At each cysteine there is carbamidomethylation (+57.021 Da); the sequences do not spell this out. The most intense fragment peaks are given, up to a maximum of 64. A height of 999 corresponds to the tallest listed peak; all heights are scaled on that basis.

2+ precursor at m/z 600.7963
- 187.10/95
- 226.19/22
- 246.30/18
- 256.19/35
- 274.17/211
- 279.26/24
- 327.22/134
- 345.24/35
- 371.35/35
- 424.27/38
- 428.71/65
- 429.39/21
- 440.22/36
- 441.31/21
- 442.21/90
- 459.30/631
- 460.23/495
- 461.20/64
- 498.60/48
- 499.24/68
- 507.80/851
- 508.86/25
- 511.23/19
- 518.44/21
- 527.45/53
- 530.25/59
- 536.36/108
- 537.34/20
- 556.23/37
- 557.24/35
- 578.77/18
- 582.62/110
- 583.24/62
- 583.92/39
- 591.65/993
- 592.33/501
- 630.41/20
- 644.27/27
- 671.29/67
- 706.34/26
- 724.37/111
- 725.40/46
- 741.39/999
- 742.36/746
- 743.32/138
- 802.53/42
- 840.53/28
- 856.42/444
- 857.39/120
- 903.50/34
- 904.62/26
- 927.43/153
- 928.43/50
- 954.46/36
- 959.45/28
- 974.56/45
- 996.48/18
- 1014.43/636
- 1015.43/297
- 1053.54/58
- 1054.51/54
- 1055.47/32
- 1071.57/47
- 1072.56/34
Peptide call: SVSADPNAPNTK 0.99
Elemental formula: C49H81N15O20 | Monoisotopic mass: 1199.5782 Da | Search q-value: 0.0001 | Residues the ladder does not order: S1-V2, P9-T11
Fragment ions: 187.10 is b2, 256.19 is b3-H2O, 274.17 is b3, 327.22 is b4-H2O, 371.35 is y7++, 428.71 is y8++, 442.21 is b5-H2O or y4-NH3, 459.30 is y4, 507.80 is y10++, 530.25 is y5, 591.65 is precursor-H2O++, 644.27 is y6, 671.29 is b7, 724.37 is b8-H2O or y7-NH3, 741.39 is y7, 856.42 is y8, 857.39 is y8 iso1, 927.43 is y9, 928.43 is y9 iso1, 996.48 is y10-H2O, 1014.43 is y10, 1015.43 is y10 iso1, 1054.51 is b11, 1055.47 is b11 iso1

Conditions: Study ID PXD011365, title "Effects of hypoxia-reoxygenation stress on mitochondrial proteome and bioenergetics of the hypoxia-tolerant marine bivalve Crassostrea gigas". The sample originates from Magallana gigas. Conditions of this sample: material: gill mitochondria; extract: phosphoprotein-enriched mitochondrial proteins. Cleavage enzyme: trypsin. Fragments were measured at unit resolution, so match them within 0.5 m/z.